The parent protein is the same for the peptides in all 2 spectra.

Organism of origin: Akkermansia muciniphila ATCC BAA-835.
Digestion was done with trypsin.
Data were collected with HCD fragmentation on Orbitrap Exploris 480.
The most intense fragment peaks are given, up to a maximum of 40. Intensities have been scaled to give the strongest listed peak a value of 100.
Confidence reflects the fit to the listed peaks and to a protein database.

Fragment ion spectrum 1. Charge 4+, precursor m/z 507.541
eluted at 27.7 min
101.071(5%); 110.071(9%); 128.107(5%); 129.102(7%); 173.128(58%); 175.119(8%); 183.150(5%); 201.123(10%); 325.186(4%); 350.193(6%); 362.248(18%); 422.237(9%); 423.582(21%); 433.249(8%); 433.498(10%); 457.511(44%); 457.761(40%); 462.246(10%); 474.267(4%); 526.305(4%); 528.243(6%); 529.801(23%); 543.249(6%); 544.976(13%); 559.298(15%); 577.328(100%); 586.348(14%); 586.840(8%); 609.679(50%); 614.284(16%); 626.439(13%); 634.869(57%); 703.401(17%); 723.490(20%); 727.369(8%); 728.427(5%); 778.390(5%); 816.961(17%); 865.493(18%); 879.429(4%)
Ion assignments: y1+ +R at 175.119 | y4+ +EAV at 474.267 | y9++ at 529.801 | y10++ +L at 586.348 | y11++ +P at 634.869 | y11+++ at 423.582 | y12++ +H at 703.401 | y15++ +GGL at 816.961 | y15+++ at 544.976 | y16++ +P at 865.493 | y16+++ at 577.328 | y16++++ at 433.249 | y17+++ +P at 609.679 | y17++++ at 457.511 | b2+ +SL at 201.123 | a2+ at 173.128 | PGGL internal at 325.186 | PPGGL internal at 422.237 | PGGLH internal at 462.246 | PPGGLH internal at 559.298 | Imm-H at 110.071 | y16++++ isotope at 433.498 | y17++++ isotope at 457.761
First choice: SLPPGGLHPLTIVRDEAVR, confident, 99%

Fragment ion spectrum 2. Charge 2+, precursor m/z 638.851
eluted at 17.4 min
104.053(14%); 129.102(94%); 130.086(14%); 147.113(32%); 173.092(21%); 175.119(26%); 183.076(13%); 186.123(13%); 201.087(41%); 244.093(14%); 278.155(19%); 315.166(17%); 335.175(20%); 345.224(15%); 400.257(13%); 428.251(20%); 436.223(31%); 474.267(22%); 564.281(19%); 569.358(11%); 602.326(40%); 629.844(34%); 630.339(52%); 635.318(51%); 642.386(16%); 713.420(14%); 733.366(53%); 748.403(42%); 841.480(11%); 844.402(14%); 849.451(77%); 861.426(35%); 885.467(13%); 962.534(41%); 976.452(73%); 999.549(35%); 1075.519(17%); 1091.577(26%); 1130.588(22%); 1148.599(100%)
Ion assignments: y1+ +K at 147.113 | y2+ +M at 278.155 | y3+ +G at 335.175 | y4+ +T at 436.223 | y5+ +Q at 564.281 | y6+ +A at 635.318 | y7+ +L at 748.403 | y8+ +T at 849.451 | y9+ +L at 962.534 | y10+ +E at 1091.577 | y11+ +G at 1148.599 | b2+ +KG at 186.123 | b3+ +E at 315.166 | b4+ +L at 428.251 | b6+ +TL at 642.386 | b7+ +A at 713.420 | b8+ +Q at 841.480 | b10+ +TG at 999.549 | b11+ +M at 1130.588 | y1-H2O+ at 129.102 | y1-NH3+ at 130.086 | a4+ at 400.257 | prec-H2O++ at 629.844 | prec-NH3++ at 630.339 | Imm-M at 104.053
First choice: KGELTLAQTGMK, confident, 99%

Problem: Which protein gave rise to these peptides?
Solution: Phenylalanine--tRNA ligase alpha subunit (pheS, B2UP39).

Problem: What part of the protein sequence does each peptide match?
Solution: KGELTLAQTGMK (36-47), SLPPGGLHPLTIVRDEAVR (99-117).

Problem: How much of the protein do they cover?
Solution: covered=31; length=341 residues; coverage=9%